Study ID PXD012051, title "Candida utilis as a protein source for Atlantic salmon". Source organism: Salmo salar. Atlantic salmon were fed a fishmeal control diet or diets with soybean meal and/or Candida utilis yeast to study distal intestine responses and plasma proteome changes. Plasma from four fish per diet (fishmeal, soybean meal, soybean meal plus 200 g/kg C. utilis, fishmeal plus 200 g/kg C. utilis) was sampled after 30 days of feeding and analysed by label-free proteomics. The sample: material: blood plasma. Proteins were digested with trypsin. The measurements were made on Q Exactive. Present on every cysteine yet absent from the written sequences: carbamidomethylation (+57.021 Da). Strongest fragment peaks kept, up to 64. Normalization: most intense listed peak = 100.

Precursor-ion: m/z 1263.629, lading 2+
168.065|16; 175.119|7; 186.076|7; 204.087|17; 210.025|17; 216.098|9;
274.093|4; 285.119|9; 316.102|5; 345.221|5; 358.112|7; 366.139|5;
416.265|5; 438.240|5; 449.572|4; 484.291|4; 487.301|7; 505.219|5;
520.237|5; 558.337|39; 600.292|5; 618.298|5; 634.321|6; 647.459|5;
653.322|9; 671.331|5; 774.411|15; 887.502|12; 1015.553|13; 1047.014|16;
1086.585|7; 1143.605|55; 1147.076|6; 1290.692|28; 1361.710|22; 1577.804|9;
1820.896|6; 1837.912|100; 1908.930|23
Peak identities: y(1) at 175.119, y(3) at 345.221, y(4) at 416.265, y(5) at 487.301, y(6) at 558.337, y(8) at 774.411, y(9) at 887.502, y(10) at 1015.553, y(11) at 1086.585, y(12) at 1143.605, y(13) at 1290.692, y(14) at 1361.710, y(16) at 1577.804, y(18) at 1837.912, y(19) at 1908.930, b(5) at 505.219, b(6) at 618.298, y(18)-17 at 1820.896, b(6)-18 at 600.292, b(7)-18 at 671.331, int. SQ at 216.098
Top hit: TTSQSLAPYSEAFGAQLTDAAAAVR (very high)
Mods: none
Elemental formula: C109H172N30O39
Theoretical neutral mass: 2525.2398 Da
Bonds covered: 16 of 24
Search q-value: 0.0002
Protein: Apolipoprotein A-I (APOA1, B5XBH3)
Measured neutral mass: 2525.243 Da
Stretches of unproven order: T1-S5, P8-Y9, S10-E11, T18-D19, A23-V24